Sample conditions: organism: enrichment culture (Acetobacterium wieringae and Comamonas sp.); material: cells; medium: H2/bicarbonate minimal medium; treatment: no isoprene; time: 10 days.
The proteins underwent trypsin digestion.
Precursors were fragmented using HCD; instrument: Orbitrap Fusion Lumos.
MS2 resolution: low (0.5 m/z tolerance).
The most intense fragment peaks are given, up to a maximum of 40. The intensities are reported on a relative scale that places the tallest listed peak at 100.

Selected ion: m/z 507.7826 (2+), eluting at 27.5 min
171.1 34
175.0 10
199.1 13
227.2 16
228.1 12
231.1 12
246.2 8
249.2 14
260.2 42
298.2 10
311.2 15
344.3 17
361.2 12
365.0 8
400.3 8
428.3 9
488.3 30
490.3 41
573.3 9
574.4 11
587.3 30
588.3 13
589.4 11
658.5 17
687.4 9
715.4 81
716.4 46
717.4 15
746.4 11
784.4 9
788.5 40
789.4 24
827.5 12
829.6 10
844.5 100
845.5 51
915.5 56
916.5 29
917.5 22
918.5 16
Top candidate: VAEGAVELAR (prob. 99%)
Molecular formula: C43H75N13O15
Calculated monoisotopic mass: 1013.5506 Da
Matched intensity: 57%
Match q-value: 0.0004
Observed mass: 1013.551 Da
Fragment ions:
b_2 171.1
y_1 175.0
y_2 246.2
a_5 400.3
b_5 428.3
y_4 488.3
y_5 587.3
y_5 13C 588.3
y_6 658.5
y_7 715.4
y_7 13C 716.4
y_8-NH3 827.5
y_8 844.5
y_8 13C 845.5
y_9 915.5
y_9 13C 916.5